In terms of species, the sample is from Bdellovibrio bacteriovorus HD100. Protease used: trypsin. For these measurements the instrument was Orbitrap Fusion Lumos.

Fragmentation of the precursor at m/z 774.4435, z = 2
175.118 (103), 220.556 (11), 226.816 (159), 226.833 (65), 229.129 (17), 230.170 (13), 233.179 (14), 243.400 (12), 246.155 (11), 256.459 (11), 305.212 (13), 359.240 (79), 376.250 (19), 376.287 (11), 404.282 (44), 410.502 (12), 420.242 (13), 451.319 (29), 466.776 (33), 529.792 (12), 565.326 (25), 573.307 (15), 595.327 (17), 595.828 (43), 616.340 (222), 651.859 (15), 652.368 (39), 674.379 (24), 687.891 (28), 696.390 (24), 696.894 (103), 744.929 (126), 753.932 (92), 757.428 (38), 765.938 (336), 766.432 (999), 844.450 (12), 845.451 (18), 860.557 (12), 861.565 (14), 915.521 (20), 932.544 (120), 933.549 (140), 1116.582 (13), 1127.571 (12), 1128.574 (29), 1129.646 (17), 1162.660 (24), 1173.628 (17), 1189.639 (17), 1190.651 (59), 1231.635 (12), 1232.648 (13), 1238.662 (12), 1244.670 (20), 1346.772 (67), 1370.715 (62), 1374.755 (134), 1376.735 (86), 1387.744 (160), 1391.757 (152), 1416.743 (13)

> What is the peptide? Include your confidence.
(+304.21)-VSGRLDGAEIAR, 99%

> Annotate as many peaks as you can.
* 175.12 = y_1
* 229.13 = y_2-NH3
* 246.16 = y_2
* 305.21 = cleaved tag
* 359.24 = y_3
* 376.29 = a_1
* 404.28 = b_1
* 466.78 = b_6^2
* 595.33 = b_9^2
* 616.34 = y_6
* 844.45 = y_8
* 915.52 = b_6-NH3
* 932.54 = b_6
* 933.55 = b_6+i
* 1127.57 = y_11-NH3
* 1189.64 = b_9

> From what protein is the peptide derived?
Small ribosomal subunit protein uS3 (rpsC, Q6MJ20), residues 153 to 164.